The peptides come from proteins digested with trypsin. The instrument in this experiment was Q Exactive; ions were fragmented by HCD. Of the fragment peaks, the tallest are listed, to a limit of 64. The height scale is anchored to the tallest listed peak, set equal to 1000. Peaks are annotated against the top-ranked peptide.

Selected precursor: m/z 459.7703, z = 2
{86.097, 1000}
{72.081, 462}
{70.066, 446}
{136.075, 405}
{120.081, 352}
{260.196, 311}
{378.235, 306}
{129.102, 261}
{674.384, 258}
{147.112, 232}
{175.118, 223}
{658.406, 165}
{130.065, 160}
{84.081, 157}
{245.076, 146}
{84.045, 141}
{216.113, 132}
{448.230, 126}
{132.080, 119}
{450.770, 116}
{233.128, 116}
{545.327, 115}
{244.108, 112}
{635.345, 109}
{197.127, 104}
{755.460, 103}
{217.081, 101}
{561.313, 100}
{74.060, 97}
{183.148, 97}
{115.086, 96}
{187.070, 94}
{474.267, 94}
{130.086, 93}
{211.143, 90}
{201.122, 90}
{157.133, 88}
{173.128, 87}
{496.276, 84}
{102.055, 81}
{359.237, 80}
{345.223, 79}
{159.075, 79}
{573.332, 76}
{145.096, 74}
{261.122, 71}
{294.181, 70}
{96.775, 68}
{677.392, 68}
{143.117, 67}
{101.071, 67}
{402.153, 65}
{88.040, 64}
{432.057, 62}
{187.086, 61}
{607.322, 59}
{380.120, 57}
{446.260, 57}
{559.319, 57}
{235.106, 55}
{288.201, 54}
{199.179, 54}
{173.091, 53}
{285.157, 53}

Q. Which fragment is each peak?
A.
| m/z | ion |
|---|---|
| 147.112 | y_1 +K |
| 260.196 | y_2 +L |
| 446.260 | y_4 +AD |
| 545.327 | y_5 +V |
| 658.406 | y_6 +L |
| 755.460 | y_7 +P |
| 378.235 | y_7++ |
| 261.122 | b_2 +YP |
| 129.102 | y_1-H2O |
| 130.086 | y_1-NH3 |
| 233.128 | a_2 |
| 159.075 | int AD-CO |
| 183.148 | int PL-CO |
| 187.070 | int AD |
| 211.143 | int PL |
| 496.276 | int PLVAD |
| 70.066 | imm. P |
| 72.081 | imm. V |
| 84.081 | imm. K-NH3 |
| 86.097 | imm. L/I |
| 88.040 | imm. D |
| 136.075 | imm. Y |

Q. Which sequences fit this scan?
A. YPLVADLK
Reliability: 99%

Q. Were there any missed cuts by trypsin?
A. No.